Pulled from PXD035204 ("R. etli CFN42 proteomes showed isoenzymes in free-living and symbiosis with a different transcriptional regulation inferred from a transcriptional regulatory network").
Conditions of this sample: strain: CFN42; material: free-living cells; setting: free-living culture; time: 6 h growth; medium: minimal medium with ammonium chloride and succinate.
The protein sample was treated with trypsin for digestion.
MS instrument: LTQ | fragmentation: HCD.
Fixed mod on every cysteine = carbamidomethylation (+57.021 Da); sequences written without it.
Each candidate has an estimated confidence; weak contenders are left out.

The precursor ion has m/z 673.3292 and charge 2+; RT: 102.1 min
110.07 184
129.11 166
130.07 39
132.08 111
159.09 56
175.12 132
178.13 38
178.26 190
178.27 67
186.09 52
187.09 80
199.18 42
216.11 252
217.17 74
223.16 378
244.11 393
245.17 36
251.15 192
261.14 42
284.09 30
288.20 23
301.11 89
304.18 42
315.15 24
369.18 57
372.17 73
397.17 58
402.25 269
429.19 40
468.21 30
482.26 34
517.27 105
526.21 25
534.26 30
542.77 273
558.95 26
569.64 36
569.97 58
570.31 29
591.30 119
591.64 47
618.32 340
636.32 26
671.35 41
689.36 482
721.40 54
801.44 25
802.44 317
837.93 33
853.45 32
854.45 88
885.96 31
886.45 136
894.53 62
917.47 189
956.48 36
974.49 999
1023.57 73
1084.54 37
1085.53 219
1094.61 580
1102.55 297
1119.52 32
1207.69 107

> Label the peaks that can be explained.
| m/z | ion |
|---|---|
| 175.12 | y1+ +R |
| 288.20 | y2+ +L |
| 402.25 | y4+ +GG |
| 517.27 | y5+ +D |
| 618.32 | y6+ +T |
| 689.36 | y7+ +A |
| 802.44 | y8+ +L |
| 917.47 | y9+ +D |
| 974.49 | y10+ +G |
| 1102.55 | y11+ +Q |
| 244.11 | b2+ +GW |
| 372.17 | b3+ +Q |
| 429.19 | b4+ +G |
| 671.35 | y7-H2O+ |
| 956.48 | y10-H2O+ |
| 1084.54 | y11-H2O+ |
| 1085.53 | y11-NH3+ |
| 542.77 | y11-H2O++ |
| 526.21 | b5-H2O+ |
| 216.11 | a2+ |
| 186.09 | int. QG |
| 301.11 | int. QGD |
| 315.15 | int. WQ |
| 159.09 | imm W |

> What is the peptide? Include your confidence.
GWQGDLATDGGLR
Assignment confidence: high
Other possibilities: nothing close

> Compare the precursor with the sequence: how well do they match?
Expected m/z 673.3284; deviation +1.2 ppm.

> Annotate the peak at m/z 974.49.
The ion y10+ accounts for m/z 974.49: the last 10 residues (GDLATDGGLR), charge 1+.

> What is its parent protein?
DNA gyrase subunit B (gyrB, Q2KE90), residues 658 to 670.